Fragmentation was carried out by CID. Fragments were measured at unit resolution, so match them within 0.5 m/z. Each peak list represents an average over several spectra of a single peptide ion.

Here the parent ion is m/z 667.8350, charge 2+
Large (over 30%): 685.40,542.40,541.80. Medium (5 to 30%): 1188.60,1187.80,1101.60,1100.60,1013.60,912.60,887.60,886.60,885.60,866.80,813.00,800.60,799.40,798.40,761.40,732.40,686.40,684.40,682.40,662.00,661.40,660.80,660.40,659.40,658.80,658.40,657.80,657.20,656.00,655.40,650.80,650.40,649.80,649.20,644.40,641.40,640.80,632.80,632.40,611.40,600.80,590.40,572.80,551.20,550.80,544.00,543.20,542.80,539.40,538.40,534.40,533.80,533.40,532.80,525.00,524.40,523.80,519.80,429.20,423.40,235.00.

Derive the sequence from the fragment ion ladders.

Precursor (2+) at m/z 667.8350: neutral mass 1333.655 Da.

From the C-terminus, the y series, with water plus one proton (19.018) as its origin:
y? 423.40: +404.38 = residues left unassigned
y? 538.40: +115.00 = D
y? 685.40: +147.00 = F
y? 798.40: +113.00 = L/I
y? 885.60: +87.20 = S
y? 1013.60: +128.00 = K/Q
y? 1100.60: +87.00 = S
y? 1187.80: +87.20 = S
Gap between the last y ion and the whole peptide (MH+): 146.86 = F

The b series is read from the N-terminus and starts from a proton (1.007):
b? 650.40: +649.39 = residues left unassigned
b? 912.60: +262.20 = a gap that fits D + F, or D + M(+15.99), or M + M, or V + Y (order open)
b? 1188.60: +276.00 = a gap that fits E + F, or E + M(+15.99), or L/I + Y (order open)
MH+ minus water minus the last b ion: 128.05 = K/Q

These singly charged ions give only part of the sequence: FSS(K/Q)SLFD{276.00}(K/Q). Any L could be I.

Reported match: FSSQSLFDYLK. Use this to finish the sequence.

YL weighs 276.147, for the gap of 276.00.
The whole peptide comes to 1333.655 Da, against 1333.655 measured.

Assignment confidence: 99%
Annotated peaks: {"423.40": "y3", "538.40": "y4", "685.40": "y5", "798.40": "y6", "885.60": "y7", "1013.60": "y8", "1100.60": "y9", "550.80": "y9^2", "1187.80": "y10", "650.40": "b6", "912.60": "b8", "1188.60": "b10", "541.80": "y9-H2O^2", "632.40": "b6-H2O", "658.80": "p-H2O^2", "539.40": "y4 isotope", "686.40": "y5 isotope", "886.60": "y7 isotope"}